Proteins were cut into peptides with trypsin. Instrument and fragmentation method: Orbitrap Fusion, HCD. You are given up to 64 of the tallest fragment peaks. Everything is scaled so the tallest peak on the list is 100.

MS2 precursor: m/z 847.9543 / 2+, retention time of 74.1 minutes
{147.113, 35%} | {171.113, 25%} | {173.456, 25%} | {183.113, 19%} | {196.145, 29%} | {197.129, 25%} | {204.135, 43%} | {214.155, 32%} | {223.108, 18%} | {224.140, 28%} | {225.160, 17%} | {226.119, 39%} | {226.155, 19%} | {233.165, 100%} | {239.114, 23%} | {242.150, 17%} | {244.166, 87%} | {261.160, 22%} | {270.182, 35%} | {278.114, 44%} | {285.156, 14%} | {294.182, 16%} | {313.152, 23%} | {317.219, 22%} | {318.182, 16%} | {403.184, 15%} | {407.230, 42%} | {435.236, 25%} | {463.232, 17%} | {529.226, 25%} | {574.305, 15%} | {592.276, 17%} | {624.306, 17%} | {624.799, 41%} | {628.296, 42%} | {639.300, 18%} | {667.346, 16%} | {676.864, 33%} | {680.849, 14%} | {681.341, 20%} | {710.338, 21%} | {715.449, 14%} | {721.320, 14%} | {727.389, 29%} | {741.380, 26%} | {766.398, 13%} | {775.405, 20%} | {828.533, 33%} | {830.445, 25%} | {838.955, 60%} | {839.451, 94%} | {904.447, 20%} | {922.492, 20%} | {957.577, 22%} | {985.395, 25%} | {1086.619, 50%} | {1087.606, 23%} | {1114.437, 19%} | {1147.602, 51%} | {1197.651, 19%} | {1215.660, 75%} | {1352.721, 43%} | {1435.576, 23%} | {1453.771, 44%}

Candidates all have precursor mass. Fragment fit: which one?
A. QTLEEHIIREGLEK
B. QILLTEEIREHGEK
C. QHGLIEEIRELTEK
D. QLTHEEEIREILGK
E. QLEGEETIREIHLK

Candidate D. Matched b and y ions stand at 4 for A, 4 for B, 1 for C, 13 for D and 4 for E.

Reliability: 0.99
Peak identities: 147.113 (y1), 204.135 (y2), 317.219 (y3), 715.449 (y6), 828.533 (y7), 957.577 (y8), 1086.619 (y9), 1215.660 (y10), 1352.721 (y11), 676.864 (y11 2+), 1453.771 (y12), 727.389 (y12 2+), 242.150 (b2), 1197.651 (y10-H2O), 224.140 (b2-H2O), 463.232 (b4-NH3), 592.276 (b5-NH3), 721.320 (b6-NH3), 624.306 (b10-H2O 2+), 624.799 (b10-NH3 2+), 680.849 (b11-H2O 2+), 681.341 (b11-NH3 2+), 766.398 (b13-NH3 2+), 214.155 (a2), 838.955 (p-H2O 2+), 839.451 (p-NH3 2+), 171.113 (internal LG), 239.114 (internal TH)
Probably mixed in: FIGTYEC(cam)DASEEFK (2+, m/z 848.36): 261.160 (b2), 294.182 (y2), 318.182 (b3), 639.300 (y5), 710.338 (y6), 985.395 (y8), 1114.437 (y9), 1435.576 (y12)